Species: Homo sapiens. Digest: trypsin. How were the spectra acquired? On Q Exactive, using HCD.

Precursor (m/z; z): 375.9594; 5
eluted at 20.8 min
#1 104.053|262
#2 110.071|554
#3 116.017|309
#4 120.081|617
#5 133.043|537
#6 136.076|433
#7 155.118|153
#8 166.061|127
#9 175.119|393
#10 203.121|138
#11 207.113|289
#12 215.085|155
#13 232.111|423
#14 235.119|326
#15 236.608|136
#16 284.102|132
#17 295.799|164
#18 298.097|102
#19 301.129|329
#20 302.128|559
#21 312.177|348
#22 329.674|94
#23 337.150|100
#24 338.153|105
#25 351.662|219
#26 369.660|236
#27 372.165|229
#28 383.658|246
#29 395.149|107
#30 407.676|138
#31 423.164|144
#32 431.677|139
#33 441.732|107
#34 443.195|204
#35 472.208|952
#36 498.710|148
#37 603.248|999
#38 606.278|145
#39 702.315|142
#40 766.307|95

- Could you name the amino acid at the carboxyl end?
  Arginine [R].

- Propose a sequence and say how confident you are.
    AYHPHC[+57.0215]FTC[+57.0215]VMC[+57.0215]HR: very high

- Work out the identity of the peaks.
  175.119: y1 +R, 312.177: y2 +H, 472.208: y3 +C[+57.0215], 236.608: y3^2, 603.248: y4 +M, 302.128: y4^2, 702.315: y5 +V, 351.662: y5^2, 431.677: y6^2 +C[+57.0215], 372.165: b3 +AYH, 606.278: b5 +PH, 766.307: b6 +C[+57.0215], 383.658: b6^2, 423.164: y6-17^2, 498.710: b8-18^2, 207.113: a2, 235.119: int HP, 298.097: int HC[+57.0215], 301.129: int YH, 395.149: int PHC[+57.0215], 104.053: immonium M, 110.071: immonium H, 120.081: immonium F, 133.043: immonium C(cam), 136.076: immonium Y